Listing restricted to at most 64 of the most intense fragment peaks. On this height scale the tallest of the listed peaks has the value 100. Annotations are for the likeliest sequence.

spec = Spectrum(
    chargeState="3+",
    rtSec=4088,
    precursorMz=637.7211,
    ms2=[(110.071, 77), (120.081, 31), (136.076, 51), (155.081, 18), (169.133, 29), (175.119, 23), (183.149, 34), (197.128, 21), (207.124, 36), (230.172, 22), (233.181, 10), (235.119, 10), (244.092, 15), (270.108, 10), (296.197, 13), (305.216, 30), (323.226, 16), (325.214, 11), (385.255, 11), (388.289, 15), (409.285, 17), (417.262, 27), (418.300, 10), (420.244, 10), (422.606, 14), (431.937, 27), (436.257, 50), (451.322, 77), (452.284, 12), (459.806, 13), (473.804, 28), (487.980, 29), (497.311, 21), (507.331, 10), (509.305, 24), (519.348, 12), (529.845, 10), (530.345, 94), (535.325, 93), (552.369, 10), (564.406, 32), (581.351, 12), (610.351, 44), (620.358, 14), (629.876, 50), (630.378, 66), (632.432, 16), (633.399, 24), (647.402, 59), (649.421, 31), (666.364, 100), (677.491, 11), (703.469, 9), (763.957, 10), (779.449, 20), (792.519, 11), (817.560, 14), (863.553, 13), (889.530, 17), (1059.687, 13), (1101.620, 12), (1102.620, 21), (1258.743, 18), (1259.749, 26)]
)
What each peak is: imm(Y) at 136.076, whole tag at 305.216, y3²⁺ at 325.214, y1 at 451.322, b2 at 519.348, y2 at 552.369, b3 at 632.432, y3 at 649.421, b4 at 703.469, b6 at 889.530
Candidate: [+304.2071]-TLIAEGYPIPTK[+304.2071]
Posterior probability: 90%
Modifications: a TMTpro tag on the N-terminus and a TMTpro tag on K12
Chemical formula: C77[13C]14H149N15[15N]4O24
Monoisotopic mass: 1910.1374 Da
Error: +2.1 ppm
Bond coverage: 7 of 11
Neutral mass: 1910.141 Da
Order not fixed by the main ion series: T1-L2, E5-G6, Y7-I9

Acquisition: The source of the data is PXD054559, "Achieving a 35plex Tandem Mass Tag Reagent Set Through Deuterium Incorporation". Organism: Homo sapiens. Digestion of the proteins employed trypsin. Fragmentation = HCD.